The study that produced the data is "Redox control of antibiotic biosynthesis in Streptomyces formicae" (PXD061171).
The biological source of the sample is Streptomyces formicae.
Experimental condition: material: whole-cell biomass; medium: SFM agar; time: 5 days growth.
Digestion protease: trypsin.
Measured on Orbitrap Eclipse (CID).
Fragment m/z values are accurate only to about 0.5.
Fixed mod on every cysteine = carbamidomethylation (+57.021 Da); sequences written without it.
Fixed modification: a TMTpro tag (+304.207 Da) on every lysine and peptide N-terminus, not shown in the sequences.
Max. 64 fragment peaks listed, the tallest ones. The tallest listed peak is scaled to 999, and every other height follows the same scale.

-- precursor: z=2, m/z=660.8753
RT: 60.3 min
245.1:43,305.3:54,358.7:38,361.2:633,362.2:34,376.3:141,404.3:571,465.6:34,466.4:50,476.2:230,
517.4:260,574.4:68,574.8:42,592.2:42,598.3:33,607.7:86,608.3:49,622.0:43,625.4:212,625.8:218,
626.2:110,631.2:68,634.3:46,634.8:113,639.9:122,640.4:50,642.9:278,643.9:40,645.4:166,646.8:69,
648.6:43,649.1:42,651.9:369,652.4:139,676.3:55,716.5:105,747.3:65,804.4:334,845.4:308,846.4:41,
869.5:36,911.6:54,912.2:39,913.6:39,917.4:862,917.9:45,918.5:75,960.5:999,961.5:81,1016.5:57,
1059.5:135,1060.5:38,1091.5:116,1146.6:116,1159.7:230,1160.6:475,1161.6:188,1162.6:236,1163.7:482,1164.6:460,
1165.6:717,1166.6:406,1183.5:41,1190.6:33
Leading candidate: VLGAAEDVSR
Est. probability: 99%
Molecular formula: C50[13C]7H98N14[15N]2O19
Monoisotopic mass: 1319.7370 Da
Intensity explained: 50%
Bond coverage: 9 of 9
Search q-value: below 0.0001
Source protein: Putative dipeptidase (KY5_3220c, A0A291Q9J8)
Protein positions: 367-376
Organism: Streptomyces formicae
Measured neutral mass: 1319.736 Da
Residues the ladder does not order: none
Peak annotations: b7 960.5 | y9 917.4 | y3 361.2 | b1 404.3 | p-18^2 651.9 | y8 804.4 | b6 845.4 | b2 517.4 | y4 476.2 | b4 645.4 | a1 376.3 | b8 1059.5 | b9 1146.6 | b5 716.5 | b7 13C 961.5 | b3 574.4 | y7 747.3 | y6 676.3 | y2-17 245.1 | b6 13C 846.4 | b8 13C 1060.5 | y3 13C 362.2